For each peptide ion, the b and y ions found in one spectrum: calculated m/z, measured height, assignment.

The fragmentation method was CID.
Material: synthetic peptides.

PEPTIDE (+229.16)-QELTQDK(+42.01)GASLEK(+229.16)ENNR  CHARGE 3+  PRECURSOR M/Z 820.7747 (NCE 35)
[
> 1571.811 : 3 <b12>
> 1516.828 : 2 <y11>
> 1346.723 : 3 <y10>
> 1329.685 : 2 <b10>
> 1289.701 : 1 <y9>
> 1242.653 : 2 <b9>
> 1218.664 : 3 <y8>
> 1171.616 : 3 <b8>
> 1143.603 : 14 <b16^2+>
> 1131.632 : 2 <y7>
> 1114.594 : 7 <b7>
> 1086.581 : 3 <b15^2+>
> 1052.048 : 13 <y16^2+>
> 1029.560 : 12 <b14^2+>
> 1018.548 : 4 <y6>
> 987.526 : 15 <y15^2+>
> 965.038 : 3 <b13^2+>
> 944.489 : 44 <b6>
> 930.984 : 9 <y14^2+>
> 889.505 : 5 <y5>
> 880.460 : 1 <y13^2+>
> 829.462 : 5 <b5>
> 758.918 : 100 <y11^2+>
> 701.403 : 4 <b4>
> 673.865 : 5 <y10^2+>
> 665.346 : 1 <b10^2+>
> 645.354 : 4 <y9^2+>
> 621.830 : 1 <b9^2+>
> 609.836 : 4 <y8^2+>
> 600.355 : 10 <b3>
> 586.311 : 2 <b8^2+>
> 566.320 : 2 <y7^2+>
> 557.801 : 2 <b7^2+>
> 532.247 : 2 <y4>
> 509.778 : 2 <y6^2+>
> 487.271 : 11 <b2>
> 445.256 : 7 <y5^2+>
> 403.205 : 5 <y3>
> 358.229 : 5 <b1>
]

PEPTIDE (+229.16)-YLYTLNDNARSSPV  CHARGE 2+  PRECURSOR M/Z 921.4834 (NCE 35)
[
> 1627.828 : 4 <b12>
> 1449.733 : 14 <y13>
> 1336.649 : 26 <y12>
> 1297.663 : 4 <b9>
> 1226.625 : 5 <b8>
> 1173.586 : 26 <y11>
> 1112.583 : 65 <b7>
> 1072.538 : 13 <y10>
> 997.556 : 10 <b6>
> 959.454 : 19 <y9>
> 883.513 : 17 <b5>
> 862.944 : 25 <b13^2+>
> 845.411 : 10 <y8>
> 814.418 : 53 <b12^2+>
> 770.429 : 25 <b4>
> 730.384 : 100 <y7>
> 727.385 : 27 <b10^2+>
> 669.381 : 23 <b3>
> 616.341 : 6 <y6>
> 587.297 : 1 <y11^2+>
> 545.304 : 4 <y5>
> 506.318 : 39 <b2>
> 480.231 : 1 <y9^2+>
> 393.234 : 25 <b1>
> 365.696 : 8 <y7^2+>
]

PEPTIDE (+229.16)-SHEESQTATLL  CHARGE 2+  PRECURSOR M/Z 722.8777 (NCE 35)
[
> 1200.569 : 4 <b9>
> 1099.522 : 12 <b8>
> 1028.485 : 4 <b7>
> 927.437 : 10 <b6>
> 799.378 : 4 <b5>
> 712.346 : 4 <b4>
> 657.330 : 45 <b10^2+>
> 646.377 : 2 <y6>
> 600.788 : 100 <b9^2+>
> 583.304 : 10 <b3>
> 564.780 : 2 <y10^2+>
> 550.265 : 31 <b8^2+>
> 518.318 : 2 <y5>
> 514.746 : 12 <b7^2+>
> 464.222 : 8 <b6^2+>
> 346.234 : 2 <y3>
]

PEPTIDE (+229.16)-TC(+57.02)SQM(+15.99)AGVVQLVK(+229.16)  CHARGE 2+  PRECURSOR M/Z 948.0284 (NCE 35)
[
> 1564.839 : 11 <y12>
> 1519.781 : 68 <b12>
> 1420.713 : 28 <b11>
> 1404.808 : 10 <y11>
> 1317.776 : 8 <y10>
> 1307.629 : 16 <b10>
> 1189.718 : 17 <y9>
> 1179.570 : 46 <b9>
> 1080.502 : 45 <b8>
> 1042.682 : 28 <y8>
> 981.433 : 20 <b7>
> 971.645 : 45 <y7>
> 924.412 : 18 <b6>
> 914.624 : 26 <y6>
> 853.375 : 31 <b5>
> 815.555 : 58 <y5>
> 782.923 : 6 <y12^2+>
> 716.487 : 56 <y4>
> 706.339 : 45 <b4>
> 702.908 : 10 <y11^2+>
> 659.392 : 9 <y10^2+>
> 588.428 : 44 <y3>
> 578.281 : 10 <b3>
> 491.249 : 18 <b2>
> 475.344 : 53 <y2>
> 457.815 : 7 <y6^2+>
> 376.276 : 100 <y1>
> 331.218 : 14 <b1>
]

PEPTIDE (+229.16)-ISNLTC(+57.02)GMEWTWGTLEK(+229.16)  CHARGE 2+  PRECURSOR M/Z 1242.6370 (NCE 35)
[
> 1979.956 : 7 <b15>
> 1940.945 : 11 <y14>
> 1866.872 : 9 <b14>
> 1827.861 : 45 <y13>
> 1765.824 : 9 <b13>
> 1726.813 : 38 <y12>
> 1708.802 : 23 <b12>
> 1566.782 : 48 <y11>
> 1522.723 : 55 <b11>
> 1509.761 : 13 <y10>
> 1421.675 : 60 <b10>
> 1378.720 : 49 <y9>
> 1249.678 : 31 <y8>
> 1106.554 : 82 <b8>
> 1071.514 : 1 <y16^2+>
> 1063.599 : 96 <y7>
> 1027.997 : 2 <y15^2+>
> 975.513 : 44 <b7>
> 962.551 : 100 <y6>
> 918.492 : 33 <b6>
> 783.895 : 1 <y11^2+>
> 776.472 : 98 <y5>
> 758.461 : 51 <b5>
> 719.450 : 24 <y4>
> 657.413 : 44 <b4>
> 618.402 : 30 <y3>
> 544.329 : 41 <b3>
> 505.318 : 31 <y2>
> 430.286 : 9 <b2>
> 376.276 : 29 <y1>
]